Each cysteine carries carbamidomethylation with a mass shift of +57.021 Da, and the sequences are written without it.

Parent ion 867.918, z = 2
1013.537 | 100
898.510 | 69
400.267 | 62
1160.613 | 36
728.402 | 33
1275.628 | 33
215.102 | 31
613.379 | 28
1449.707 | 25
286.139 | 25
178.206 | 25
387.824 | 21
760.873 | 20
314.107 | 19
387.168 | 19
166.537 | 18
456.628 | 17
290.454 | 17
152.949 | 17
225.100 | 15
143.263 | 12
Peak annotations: 400.27 = y3 +PKR | 613.38 = y5 +NV | 728.40 = y6 +D | 898.51 = y8 +GI | 1013.54 = y9 +N[Deamidated] | 1160.61 = y10 +F | 1275.63 = y11 +D | 1449.71 = y13 +SS | 760.87 = y14++ +A | 215.10 = b2 +VD | 286.14 = b3 +A
Peptide: VDASSDFN[Deamidated]GIDNVPKR (prob. 0.99)
Theoretical neutral mass: 1733.8220 Da
Matched intensity: 72%
Backbone bonds with an ion: 9 of 15
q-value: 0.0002
Source protein: Glucosamine-6-phosphate deaminase (nagB, A5FB65)
Position in protein: 219-234
Protein's organism: Flavobacterium johnsoniae
Measured neutral mass: 1733.821 Da
Order not shown by the fragments: V1-D2, G9-I10, N12-V13, P14-R16

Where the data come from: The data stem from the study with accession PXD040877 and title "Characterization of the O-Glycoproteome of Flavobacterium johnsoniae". The biological source of the sample is Flavobacterium johnsoniae UW101. The protease used was trypsin. MS/MS acquired on Orbitrap Fusion Lumos.